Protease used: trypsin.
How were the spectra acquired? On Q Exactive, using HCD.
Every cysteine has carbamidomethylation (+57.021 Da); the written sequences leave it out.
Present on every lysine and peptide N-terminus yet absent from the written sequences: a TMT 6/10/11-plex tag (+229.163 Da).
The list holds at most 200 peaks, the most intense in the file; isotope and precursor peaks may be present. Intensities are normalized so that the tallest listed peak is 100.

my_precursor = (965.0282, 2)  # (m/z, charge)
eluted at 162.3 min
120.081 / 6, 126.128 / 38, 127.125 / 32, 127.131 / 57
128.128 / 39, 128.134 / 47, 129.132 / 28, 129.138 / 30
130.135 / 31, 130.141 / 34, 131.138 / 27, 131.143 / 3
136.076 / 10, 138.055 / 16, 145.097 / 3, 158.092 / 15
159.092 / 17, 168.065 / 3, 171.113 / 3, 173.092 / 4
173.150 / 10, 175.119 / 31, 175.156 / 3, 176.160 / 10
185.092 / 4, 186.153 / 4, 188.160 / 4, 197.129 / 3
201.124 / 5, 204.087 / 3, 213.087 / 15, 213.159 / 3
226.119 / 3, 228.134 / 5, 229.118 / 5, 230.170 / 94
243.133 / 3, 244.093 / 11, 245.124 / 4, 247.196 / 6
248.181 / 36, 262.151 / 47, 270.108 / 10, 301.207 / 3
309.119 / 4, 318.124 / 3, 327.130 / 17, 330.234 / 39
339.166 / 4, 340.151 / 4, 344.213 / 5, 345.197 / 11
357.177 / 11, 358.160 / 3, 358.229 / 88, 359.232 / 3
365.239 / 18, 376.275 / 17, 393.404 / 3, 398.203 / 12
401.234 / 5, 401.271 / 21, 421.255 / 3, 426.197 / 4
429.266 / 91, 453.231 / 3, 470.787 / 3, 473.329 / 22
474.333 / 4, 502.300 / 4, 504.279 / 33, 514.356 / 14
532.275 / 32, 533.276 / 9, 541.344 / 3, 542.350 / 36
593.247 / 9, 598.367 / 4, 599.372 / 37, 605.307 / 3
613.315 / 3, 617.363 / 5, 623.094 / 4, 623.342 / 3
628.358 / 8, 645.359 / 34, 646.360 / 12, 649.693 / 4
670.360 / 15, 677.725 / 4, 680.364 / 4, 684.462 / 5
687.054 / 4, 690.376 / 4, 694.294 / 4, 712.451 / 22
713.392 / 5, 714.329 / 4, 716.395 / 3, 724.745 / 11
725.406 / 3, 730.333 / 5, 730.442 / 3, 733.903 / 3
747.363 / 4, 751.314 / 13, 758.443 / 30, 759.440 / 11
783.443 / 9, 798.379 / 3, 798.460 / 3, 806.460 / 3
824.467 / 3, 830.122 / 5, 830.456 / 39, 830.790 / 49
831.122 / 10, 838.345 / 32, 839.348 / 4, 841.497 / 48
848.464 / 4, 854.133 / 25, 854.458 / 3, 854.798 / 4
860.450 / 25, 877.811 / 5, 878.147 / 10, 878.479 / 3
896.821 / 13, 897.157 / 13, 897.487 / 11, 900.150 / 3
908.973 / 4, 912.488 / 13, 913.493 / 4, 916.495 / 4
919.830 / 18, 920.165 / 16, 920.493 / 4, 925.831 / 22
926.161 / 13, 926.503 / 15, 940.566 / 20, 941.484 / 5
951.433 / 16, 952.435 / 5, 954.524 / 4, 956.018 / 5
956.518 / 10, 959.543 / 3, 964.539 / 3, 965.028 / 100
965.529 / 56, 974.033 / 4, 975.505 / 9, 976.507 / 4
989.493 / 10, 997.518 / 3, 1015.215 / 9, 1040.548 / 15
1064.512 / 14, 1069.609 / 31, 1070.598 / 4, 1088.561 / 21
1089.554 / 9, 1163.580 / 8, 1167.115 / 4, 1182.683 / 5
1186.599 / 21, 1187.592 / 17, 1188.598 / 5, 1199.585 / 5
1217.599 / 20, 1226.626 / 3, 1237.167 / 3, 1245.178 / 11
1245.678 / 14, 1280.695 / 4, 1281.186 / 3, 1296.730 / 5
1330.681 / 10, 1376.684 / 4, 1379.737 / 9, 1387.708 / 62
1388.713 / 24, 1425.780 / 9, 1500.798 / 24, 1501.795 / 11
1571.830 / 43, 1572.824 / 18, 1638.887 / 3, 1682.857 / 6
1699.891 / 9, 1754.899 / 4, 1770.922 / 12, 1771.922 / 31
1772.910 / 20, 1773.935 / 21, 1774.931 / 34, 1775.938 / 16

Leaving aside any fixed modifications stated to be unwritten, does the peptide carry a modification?
None.

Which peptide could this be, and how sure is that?
QAIGIEVELNEIESR - 0.99

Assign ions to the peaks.
p++ (965.028), cleaved tag (230.170), b(2) (429.266), b(1) (358.229), y(12) (1387.708), reporter ion (127.131), p++ isotope (965.529), b(6) (841.497), reporter ion (128.134), y(2) (262.151), y(14) (1571.830), a(1) (330.234), reporter ion (128.128), reporter ion (126.128), b(4) (599.372), b(3) (542.350), reporter ion (130.141), y(4) (504.279), reporter ion (127.125), b(8) (1069.609), y(1) (175.119), reporter ion (130.135), reporter ion (129.138), reporter ion (129.132), reporter ion (131.138), y(7) (860.450), y(12) isotope (1388.713), y(13) (1500.798), b(5) (712.451), a(2) (401.271), y(9) (1088.561), b(7) (940.566), y(10) (1217.599), y(14) isotope (1572.824), y(1)-NH3 (158.092), a(3) (514.356), int(ELN) (357.177), y(13) isotope (1501.795), int(NE) (244.093), p-NH3++ (956.518), y(8) (989.493), y(11) (1330.681), b(11) (1425.780), int(EV-CO) (201.124), int(EV) (229.118), b(10) (1296.730), a(5) (684.462), y(6)-NH3 (730.333), int(LN) (228.134), p-H2O++ (956.018), b(9) (1182.683), y(10)-H2O (1199.585), y(6) (747.363), int(ELN-H2O) (339.166), y(2)-NH3 (245.124), int(EVE-H2O) (340.151), b(1) isotope (359.232), b(6)-NH3 (824.467), reporter ion (131.143), int(EVE) (358.160), int(IE) (243.133), int(IG) (171.113)